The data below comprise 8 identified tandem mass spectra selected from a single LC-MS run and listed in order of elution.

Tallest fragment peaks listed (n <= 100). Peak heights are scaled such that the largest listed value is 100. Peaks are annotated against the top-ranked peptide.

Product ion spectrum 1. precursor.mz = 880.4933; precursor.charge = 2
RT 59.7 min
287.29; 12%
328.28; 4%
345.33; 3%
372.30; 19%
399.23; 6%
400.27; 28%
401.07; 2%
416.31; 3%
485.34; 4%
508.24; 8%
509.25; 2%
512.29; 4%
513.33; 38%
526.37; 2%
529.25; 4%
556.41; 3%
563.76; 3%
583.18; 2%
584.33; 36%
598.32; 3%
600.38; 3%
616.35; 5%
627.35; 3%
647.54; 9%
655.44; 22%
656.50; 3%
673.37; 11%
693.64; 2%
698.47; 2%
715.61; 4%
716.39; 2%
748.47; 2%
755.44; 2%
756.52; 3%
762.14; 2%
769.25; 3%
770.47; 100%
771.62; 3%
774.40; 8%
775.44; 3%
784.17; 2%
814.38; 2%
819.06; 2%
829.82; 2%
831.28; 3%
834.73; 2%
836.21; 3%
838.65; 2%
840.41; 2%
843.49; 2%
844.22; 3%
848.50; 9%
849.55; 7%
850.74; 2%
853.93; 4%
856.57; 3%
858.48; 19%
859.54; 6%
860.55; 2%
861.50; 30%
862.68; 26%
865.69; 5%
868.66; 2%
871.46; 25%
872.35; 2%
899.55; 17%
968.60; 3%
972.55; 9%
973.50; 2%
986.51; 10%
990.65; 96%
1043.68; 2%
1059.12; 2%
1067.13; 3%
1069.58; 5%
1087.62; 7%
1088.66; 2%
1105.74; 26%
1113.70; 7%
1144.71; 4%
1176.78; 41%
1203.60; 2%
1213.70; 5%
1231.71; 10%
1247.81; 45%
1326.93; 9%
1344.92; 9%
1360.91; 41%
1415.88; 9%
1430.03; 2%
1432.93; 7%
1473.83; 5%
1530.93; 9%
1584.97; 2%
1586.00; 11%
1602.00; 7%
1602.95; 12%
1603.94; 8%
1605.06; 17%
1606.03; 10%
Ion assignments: {"345.33": "y2 +K(ac)R", "416.31": "y3 +A", "529.25": "y4 +I", "616.35": "y5 +S", "673.37": "y6 +G", "774.40": "y7 +T", "861.50": "y8 +S", "990.65": "y9 +E", "1105.74": "y10 +D", "1176.78": "y11 +A", "1247.81": "y12 +A", "1360.91": "y13 +L", "1473.83": "y14 +I", "287.29": "b1 +(tmt)-G", "400.27": "b2 +I", "513.33": "b3 +L", "584.33": "b4 +A", "655.44": "b5 +A", "770.47": "b6 +D", "899.55": "b7 +E", "986.51": "b8 +S", "1144.71": "b10 +TG", "1231.71": "b11 +S", "1344.92": "b12 +I", "1415.88": "b13 +A", "1586.00": "b14 +K(ac)", "328.28": "y2-NH3", "399.23": "y3-NH3", "512.29": "y4-NH3", "598.32": "y5-H2O", "756.52": "y7-H2O", "843.49": "y8-H2O", "972.55": "y9-H2O", "968.60": "b8-H2O", "1069.58": "b9-H2O", "1213.70": "b11-H2O", "1326.93": "b12-H2O", "372.30": "a2", "485.34": "a3", "556.41": "a4", "627.35": "a5", "871.46": "precursor-H2O^2", "401.07": "b2 13C", "771.62": "b6 13C", "775.44": "y7 13C"}
Hits: {"(tmt)-GILAADESTGSIAK(ac)R": 0.99}

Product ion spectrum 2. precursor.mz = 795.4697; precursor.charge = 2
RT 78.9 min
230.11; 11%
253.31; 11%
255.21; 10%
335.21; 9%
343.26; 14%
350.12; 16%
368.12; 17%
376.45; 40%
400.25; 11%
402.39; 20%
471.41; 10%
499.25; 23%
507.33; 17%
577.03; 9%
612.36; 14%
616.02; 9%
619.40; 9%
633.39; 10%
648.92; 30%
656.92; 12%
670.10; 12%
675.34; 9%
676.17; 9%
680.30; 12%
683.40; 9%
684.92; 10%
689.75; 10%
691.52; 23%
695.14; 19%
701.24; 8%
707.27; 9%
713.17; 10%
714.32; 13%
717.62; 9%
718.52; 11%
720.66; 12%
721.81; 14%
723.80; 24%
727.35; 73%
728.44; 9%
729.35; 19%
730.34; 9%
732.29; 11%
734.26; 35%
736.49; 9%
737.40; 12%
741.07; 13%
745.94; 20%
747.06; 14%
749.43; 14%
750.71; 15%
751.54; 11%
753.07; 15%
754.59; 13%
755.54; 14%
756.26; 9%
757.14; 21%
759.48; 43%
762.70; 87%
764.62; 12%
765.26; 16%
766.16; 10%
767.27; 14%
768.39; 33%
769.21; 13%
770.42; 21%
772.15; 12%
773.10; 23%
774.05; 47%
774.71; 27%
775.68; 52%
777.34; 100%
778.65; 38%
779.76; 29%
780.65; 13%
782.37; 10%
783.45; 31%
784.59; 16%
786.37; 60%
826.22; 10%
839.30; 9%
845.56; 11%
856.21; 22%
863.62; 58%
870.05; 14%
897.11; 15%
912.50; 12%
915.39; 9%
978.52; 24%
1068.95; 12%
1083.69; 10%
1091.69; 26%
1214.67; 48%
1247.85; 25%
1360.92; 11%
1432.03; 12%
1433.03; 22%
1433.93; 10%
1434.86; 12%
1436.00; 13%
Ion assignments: {"376.45": "y1 +K(tmt)", "507.33": "y2 +M", "734.26": "y4 +GK(ac)", "863.62": "y5 +E", "978.52": "y6 +D", "1091.69": "y7 +L", "1247.85": "y9 +GV", "343.26": "b1 +(tmt)-I", "400.25": "b2 +G", "499.25": "b3 +V", "612.36": "b4 +L", "727.35": "b5 +D", "1083.69": "b8 +EGK(ac)", "1214.67": "b9 +M", "471.41": "a3", "786.37": "precursor-H2O^2", "728.44": "b5 13C"}
Hits: {"(tmt)-IGVLDEGK(ac)MK(tmt)": 0.99}

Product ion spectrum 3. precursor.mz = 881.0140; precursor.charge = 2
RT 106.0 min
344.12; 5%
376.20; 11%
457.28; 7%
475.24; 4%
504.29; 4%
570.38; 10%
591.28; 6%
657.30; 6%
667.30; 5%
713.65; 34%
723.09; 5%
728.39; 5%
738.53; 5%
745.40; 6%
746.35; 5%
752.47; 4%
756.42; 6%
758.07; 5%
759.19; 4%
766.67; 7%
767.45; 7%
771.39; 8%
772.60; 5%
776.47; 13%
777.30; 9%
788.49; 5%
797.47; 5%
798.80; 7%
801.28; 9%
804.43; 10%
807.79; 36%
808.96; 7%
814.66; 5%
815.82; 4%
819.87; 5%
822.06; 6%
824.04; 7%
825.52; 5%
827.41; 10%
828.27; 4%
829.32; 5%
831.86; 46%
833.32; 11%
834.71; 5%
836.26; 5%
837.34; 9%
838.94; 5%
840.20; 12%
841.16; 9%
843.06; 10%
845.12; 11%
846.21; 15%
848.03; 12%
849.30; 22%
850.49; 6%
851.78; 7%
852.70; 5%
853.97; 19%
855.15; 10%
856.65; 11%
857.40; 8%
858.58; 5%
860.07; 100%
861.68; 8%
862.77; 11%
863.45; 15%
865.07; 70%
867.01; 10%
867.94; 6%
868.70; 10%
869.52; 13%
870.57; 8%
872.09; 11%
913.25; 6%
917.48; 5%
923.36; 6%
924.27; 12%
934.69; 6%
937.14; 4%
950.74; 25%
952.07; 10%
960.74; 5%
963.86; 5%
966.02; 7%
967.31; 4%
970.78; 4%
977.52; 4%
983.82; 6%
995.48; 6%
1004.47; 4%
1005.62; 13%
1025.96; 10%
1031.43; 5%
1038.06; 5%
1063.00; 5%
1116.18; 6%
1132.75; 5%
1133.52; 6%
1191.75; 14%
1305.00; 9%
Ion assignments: {"771.39": "y7", "1005.62": "y9 +AY", "1191.75": "y11 +SV", "344.12": "b1 +(tmt)-N", "457.28": "b2 +L", "570.38": "b3 +L", "657.30": "b4 +S", "756.42": "b5 +V", "827.41": "b6 +A", "917.48": "y8-NH3", "738.53": "b5-H2O", "872.09": "precursor-H2O^2", "828.27": "b6 13C"}
Hits: {"(tmt)-NLLSVAYK(ac)NVVGGR": 0.90}

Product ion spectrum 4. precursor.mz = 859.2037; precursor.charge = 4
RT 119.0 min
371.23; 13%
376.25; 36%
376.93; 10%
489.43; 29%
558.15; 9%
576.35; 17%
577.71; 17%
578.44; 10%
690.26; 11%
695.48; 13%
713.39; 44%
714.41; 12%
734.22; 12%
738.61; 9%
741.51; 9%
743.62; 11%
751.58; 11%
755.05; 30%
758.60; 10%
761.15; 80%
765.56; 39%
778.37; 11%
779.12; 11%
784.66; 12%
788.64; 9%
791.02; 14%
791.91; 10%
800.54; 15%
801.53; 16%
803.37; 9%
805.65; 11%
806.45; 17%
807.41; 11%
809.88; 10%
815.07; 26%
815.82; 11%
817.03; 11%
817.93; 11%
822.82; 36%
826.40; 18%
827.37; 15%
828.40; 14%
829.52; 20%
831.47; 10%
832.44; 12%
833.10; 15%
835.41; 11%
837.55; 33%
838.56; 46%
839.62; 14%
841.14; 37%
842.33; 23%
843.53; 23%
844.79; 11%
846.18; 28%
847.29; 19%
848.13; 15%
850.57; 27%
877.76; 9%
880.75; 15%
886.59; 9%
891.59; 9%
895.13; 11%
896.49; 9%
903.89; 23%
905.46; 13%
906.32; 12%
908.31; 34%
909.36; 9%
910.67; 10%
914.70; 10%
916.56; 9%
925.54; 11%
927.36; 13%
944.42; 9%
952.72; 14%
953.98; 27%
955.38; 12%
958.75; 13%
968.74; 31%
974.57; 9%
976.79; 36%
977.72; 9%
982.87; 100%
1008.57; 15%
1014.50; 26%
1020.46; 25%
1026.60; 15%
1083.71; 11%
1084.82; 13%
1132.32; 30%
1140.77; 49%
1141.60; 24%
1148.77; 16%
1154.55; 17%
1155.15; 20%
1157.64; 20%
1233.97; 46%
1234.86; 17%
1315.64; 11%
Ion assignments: {"376.25": "y1 +K(tmt)", "489.43": "y2 +L", "576.35": "y3 +S", "805.65": "y5 +DN", "1026.60": "y15^2", "1140.77": "y17^2 +PM", "761.15": "y17^3", "713.39": "b5", "1083.71": "b9", "765.56": "b13^2", "815.07": "b14^2 +V", "880.75": "b15^2 +M", "958.75": "b17^2 +GV", "1148.77": "b20^2 +NHE", "982.87": "b25^3", "695.48": "b5-H2O", "822.82": "y19^3 or b21^3", "968.74": "b8 or y6", "1233.97": "b21^2 or y19^2", "714.41": "b5 13C"}
Hits: {"(tmt)-VIISAPSADAPMFVMGVNHEK(ac)YDNSLK(tmt)": 0.99}

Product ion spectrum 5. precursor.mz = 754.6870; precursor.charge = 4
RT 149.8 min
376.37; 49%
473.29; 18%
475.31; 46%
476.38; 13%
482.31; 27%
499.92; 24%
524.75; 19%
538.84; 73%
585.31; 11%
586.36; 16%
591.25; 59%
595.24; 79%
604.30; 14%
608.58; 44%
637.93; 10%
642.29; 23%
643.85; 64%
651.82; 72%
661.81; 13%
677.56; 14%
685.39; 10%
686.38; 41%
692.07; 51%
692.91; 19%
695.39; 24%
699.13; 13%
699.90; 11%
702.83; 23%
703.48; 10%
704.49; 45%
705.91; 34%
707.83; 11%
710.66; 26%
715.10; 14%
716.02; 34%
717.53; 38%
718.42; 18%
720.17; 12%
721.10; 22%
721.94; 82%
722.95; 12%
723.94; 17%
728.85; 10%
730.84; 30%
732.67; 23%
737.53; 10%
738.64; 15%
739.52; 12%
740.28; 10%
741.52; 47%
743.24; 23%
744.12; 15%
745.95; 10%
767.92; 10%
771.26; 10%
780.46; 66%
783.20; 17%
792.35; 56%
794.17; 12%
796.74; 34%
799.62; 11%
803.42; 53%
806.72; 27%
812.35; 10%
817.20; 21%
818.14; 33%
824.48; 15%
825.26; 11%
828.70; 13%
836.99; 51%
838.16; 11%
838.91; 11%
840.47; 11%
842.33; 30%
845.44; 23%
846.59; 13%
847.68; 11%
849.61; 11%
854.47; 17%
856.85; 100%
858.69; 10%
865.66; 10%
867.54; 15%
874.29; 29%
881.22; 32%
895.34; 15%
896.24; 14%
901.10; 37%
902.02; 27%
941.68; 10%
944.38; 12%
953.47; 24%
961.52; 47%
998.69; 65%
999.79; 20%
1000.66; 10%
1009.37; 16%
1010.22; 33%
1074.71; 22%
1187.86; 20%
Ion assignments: {"376.37": "y1 +K(tmt)", "475.31": "y2 +V", "604.30": "y3 +E", "806.72": "y5 +TT", "608.58": "y9^2", "961.52": "y16^2", "828.70": "b6", "998.69": "b7 +K(ac)", "499.92": "b7^2", "692.07": "b11^2", "741.52": "b12^2 +V", "792.35": "b13^2 +T", "865.66": "b14^2 +F", "901.10": "b15^2 +A", "767.92": "y12^2 or y19^3", "476.38": "y2 13C", "999.79": "b7 13C"}
Hits: {"(tmt)-VETGVLK(ac)PGMVVTFAPVNVTTEVK(tmt)": 0.99}

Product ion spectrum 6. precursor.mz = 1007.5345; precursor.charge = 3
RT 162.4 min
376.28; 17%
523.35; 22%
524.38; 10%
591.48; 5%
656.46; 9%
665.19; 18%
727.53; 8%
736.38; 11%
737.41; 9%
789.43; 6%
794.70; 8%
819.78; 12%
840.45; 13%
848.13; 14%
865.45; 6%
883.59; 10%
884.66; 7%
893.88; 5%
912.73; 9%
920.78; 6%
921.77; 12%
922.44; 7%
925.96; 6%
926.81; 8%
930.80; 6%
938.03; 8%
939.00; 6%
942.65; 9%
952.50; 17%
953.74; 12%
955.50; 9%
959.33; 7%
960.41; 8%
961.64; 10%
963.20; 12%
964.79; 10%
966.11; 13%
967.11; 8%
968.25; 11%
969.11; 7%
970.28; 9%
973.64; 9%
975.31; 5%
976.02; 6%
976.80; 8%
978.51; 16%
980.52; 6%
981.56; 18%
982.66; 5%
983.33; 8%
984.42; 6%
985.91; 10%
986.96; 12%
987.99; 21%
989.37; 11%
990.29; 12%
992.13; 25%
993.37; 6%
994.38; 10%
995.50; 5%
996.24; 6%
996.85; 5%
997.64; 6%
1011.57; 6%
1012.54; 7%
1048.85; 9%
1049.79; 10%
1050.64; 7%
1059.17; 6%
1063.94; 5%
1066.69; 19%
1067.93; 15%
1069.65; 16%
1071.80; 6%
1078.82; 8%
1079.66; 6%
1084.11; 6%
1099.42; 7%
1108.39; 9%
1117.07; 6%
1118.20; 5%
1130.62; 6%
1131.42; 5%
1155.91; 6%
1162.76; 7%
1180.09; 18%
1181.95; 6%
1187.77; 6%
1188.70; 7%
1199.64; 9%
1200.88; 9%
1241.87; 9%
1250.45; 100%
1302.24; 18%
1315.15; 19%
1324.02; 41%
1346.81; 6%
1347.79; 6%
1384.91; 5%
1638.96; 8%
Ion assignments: {"376.28": "y1 +K(tmt)", "523.35": "y2 +F", "736.38": "y4 +NV", "952.50": "y6 +SE", "1066.69": "y7 +N", "794.70": "y12^2", "656.46": "b4", "883.59": "b6 +NL", "1011.57": "b7 +Q", "1199.64": "b9 +ST", "1346.81": "b10 +F", "819.78": "b13^2 +SGF", "848.13": "b14^2 +G", "921.77": "b15^2 +F", "978.51": "b16^2 +I", "1078.82": "b18^2 +NS", "1324.02": "y22-NH3^2", "1069.65": "y17^2 or b18-H2O^2", "884.66": "b6 13C", "1347.79": "b10 13C"}
Hits: {"(tmt)-QALNNLQSTFSGFGFINSENVFK(tmt)": 0.99}

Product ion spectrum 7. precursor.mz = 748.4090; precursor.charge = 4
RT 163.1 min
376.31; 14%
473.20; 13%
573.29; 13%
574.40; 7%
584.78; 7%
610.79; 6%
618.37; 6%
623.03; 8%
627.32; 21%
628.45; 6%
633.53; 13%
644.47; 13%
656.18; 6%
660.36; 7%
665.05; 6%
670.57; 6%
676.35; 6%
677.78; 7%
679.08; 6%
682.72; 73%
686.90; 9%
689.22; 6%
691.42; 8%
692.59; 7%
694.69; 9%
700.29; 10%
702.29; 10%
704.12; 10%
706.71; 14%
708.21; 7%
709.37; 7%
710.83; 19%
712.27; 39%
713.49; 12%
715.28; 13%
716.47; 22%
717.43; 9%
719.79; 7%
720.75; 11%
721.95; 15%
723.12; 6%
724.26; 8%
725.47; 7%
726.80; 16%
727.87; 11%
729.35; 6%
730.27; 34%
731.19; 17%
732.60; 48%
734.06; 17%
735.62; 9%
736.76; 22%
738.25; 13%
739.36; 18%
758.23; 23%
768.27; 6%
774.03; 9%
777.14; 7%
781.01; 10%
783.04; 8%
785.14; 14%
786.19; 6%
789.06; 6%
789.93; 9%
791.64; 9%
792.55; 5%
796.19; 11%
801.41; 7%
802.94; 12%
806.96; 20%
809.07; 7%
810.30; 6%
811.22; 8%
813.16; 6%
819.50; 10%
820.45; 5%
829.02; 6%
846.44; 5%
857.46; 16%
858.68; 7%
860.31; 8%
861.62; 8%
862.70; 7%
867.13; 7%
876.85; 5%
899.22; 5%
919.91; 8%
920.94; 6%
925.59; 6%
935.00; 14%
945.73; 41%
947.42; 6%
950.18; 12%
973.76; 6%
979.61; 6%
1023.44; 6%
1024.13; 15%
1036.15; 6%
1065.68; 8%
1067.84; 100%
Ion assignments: {"573.29": "y5", "644.47": "y6 +A", "945.73": "y16^2", "1067.84": "y18^2 +PF", "712.27": "y18^3", "627.32": "b4", "758.23": "b5 +M", "857.46": "b6 +V", "802.94": "b12^2", "950.18": "b14^2 +FF", "682.72": "b15^3 +M(ox)", "628.45": "b4 13C"}
Hits: {"(tmt)-LAVNMVPFPRLHFFM(ox)PGFAPLTSR": 0.99}

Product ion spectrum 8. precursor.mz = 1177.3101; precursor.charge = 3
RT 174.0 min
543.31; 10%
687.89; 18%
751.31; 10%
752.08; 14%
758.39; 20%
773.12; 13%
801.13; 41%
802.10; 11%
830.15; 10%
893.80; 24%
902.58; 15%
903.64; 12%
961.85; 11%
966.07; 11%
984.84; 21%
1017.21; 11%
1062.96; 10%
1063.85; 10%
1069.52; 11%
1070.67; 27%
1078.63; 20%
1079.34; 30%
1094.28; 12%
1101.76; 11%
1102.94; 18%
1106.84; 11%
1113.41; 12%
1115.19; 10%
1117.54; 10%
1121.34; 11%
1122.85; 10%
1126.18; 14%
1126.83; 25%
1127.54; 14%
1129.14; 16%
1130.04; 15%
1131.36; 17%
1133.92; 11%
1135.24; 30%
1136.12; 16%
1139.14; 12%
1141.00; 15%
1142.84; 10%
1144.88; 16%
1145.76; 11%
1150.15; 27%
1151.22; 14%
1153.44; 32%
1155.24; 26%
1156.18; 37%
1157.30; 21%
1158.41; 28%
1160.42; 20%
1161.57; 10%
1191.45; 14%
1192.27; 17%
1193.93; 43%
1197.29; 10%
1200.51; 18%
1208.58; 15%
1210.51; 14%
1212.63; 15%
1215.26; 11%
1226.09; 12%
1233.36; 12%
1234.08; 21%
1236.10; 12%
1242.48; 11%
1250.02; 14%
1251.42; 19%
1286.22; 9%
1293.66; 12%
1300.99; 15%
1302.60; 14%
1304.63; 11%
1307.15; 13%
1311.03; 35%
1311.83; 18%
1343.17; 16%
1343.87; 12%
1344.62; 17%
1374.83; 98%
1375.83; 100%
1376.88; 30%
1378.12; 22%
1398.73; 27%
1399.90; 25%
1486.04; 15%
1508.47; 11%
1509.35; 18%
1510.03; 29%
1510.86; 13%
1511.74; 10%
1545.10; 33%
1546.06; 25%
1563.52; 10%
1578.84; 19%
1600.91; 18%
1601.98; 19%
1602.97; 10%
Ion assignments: {"902.58": "y6", "1374.83": "y10", "1545.10": "y11 +K(ac)", "758.39": "b5", "1069.52": "b8 +PDV", "1600.91": "b13", "801.13": "b13^2", "893.80": "b16^2 +GGA", "1078.63": "b19^2 +SLK(ac)", "543.31": "b3 or y3-H2O", "1375.83": "y10 13C", "1546.06": "y11 13C", "1601.98": "b13 13C"}
Hits: {"(tmt)-ELASQPDVDGFLVGGASLK(ac)PEFVDIINAK(tmt)": 0.90}

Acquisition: The origin of the sample is Homo sapiens. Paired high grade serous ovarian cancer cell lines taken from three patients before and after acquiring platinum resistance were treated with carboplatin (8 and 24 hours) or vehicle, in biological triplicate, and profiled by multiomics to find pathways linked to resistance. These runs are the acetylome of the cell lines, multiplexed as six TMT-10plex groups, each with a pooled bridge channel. Sample conditions: material: cells; health: high grade serous ovarian cancer; extract: acetyl-lysine peptide enrichment (acetylome); multiplexed conditions: cell line pairs (platinum-sensitive and resistant), carboplatin 8 h, 24 h or vehicle, plus bridge channel. Digestion enzyme: trypsin. For these measurements the instrument was Orbitrap Fusion and fragmentation was done by CID. Low-resolution MS/MS; allow 0.5 m/z on fragment masses.